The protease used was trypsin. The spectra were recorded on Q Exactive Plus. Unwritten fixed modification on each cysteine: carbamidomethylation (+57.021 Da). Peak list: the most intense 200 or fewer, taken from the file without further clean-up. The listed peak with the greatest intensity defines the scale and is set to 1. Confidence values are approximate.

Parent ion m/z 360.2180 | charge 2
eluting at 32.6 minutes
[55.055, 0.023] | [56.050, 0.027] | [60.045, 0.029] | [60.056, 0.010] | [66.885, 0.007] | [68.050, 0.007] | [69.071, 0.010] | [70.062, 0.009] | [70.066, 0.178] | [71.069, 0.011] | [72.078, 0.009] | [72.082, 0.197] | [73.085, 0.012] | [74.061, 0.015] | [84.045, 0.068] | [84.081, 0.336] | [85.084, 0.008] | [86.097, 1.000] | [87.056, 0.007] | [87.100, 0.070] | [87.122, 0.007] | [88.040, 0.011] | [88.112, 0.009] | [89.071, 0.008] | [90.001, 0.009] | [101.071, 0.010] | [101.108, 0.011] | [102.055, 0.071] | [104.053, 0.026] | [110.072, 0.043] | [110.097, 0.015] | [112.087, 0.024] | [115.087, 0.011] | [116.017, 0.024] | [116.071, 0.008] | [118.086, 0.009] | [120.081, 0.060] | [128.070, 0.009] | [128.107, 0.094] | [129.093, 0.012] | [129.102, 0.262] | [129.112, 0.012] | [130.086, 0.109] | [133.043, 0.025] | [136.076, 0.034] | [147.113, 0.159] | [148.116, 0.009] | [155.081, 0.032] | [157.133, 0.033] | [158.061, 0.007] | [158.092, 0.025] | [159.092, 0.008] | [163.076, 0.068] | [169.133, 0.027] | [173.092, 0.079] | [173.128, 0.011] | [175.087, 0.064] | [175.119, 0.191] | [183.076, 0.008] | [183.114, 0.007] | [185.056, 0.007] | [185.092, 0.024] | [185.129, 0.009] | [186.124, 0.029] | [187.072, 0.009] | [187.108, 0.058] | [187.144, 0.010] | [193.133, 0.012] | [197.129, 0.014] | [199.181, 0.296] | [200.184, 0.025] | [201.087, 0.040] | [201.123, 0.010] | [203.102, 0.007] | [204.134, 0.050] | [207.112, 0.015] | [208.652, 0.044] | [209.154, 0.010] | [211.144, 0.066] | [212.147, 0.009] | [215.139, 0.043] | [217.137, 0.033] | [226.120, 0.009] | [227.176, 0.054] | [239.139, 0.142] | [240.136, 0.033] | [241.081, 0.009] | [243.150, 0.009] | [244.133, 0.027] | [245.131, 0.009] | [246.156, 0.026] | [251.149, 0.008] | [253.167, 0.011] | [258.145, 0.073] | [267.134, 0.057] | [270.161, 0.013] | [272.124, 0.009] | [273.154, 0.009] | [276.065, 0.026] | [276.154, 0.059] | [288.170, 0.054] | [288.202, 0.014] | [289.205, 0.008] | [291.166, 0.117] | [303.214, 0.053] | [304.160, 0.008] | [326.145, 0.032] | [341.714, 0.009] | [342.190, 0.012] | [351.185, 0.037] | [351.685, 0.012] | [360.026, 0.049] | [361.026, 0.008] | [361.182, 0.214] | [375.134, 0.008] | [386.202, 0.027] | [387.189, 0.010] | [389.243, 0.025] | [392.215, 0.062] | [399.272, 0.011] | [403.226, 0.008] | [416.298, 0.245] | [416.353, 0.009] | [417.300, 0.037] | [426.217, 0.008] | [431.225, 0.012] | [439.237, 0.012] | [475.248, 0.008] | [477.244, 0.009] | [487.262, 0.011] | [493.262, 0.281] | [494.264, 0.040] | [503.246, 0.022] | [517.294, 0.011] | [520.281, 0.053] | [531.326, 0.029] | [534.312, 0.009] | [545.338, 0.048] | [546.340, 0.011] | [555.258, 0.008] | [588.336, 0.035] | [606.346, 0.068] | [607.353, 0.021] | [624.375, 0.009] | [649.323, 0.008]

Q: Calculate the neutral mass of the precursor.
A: Using (m/z − 1.00728) × 2, the mass is 718.421 Da.

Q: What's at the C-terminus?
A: The residue is lysine (K).

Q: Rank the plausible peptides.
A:
#1 LLTTSGK: 0.99

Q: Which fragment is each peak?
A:
- 86.097: immonium L/I
- 84.081: immonium K-NH3
- 199.181: a2
- 493.262: y5
- 129.102: y1-H2O
- 147.113: y1
- 291.166: y3
- 130.086: y1-NH3
- 87.100: immonium L/I 13C
- 606.346: y6
- 392.215: y4
- 187.108: y2-NH3
- 227.176: b2
- 204.134: y2
- 494.264: y5 13C
- 588.336: y6-H2O
- 186.124: y2-H2O
- 60.045: immonium S
- 200.184: a2 13C
- 607.353: y6 13C
- 74.061: immonium T
- 101.108: immonium K
- 273.154: y3-H2O
- 148.116: y1 13C
- 85.084: immonium K-NH3 13C
- 475.248: y5-H2O

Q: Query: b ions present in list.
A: b2.

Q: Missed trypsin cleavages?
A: The peptide contains none.

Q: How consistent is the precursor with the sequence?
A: Taking 360.2185 as the calculated m/z, the error equals -1.5 ppm.